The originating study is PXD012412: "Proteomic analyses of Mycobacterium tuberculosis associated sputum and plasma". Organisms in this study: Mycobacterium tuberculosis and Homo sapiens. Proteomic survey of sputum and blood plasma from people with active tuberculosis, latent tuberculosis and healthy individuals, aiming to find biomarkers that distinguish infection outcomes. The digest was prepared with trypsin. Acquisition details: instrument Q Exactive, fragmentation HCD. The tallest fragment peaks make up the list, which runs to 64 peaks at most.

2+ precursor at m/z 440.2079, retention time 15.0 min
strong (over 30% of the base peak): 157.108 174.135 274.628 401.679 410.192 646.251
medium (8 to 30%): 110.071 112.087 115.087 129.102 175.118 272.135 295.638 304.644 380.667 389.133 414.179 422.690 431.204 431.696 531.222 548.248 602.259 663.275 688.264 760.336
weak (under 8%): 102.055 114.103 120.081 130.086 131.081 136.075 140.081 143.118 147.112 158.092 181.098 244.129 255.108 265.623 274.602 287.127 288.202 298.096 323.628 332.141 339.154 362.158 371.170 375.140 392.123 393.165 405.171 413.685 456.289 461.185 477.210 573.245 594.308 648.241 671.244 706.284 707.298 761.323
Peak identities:
175.12: y1
255.11: y4(2+)
304.64: y5(2+)
362.16: y6(2+)
272.14: b2
157.11: y1-18
158.09: y1-17
295.64: y5-18(2+)
706.28: y6-17
688.26: b6-17
431.20: prec-18(2+)
431.70: prec-17(2+)
112.09: immonium R-17
Proposed peptide: RDVSC(cam)SR
Match probability: 0.95
Chemical formula: C32H58N14O13S
Mass error: -1.8 ppm
Intensity explained: 25%
Bonds covered: 4 of 6
Taxon: Homo sapiens
Neutral mass: 878.401 Da
Residues whose order the peaks leave open: S4-S6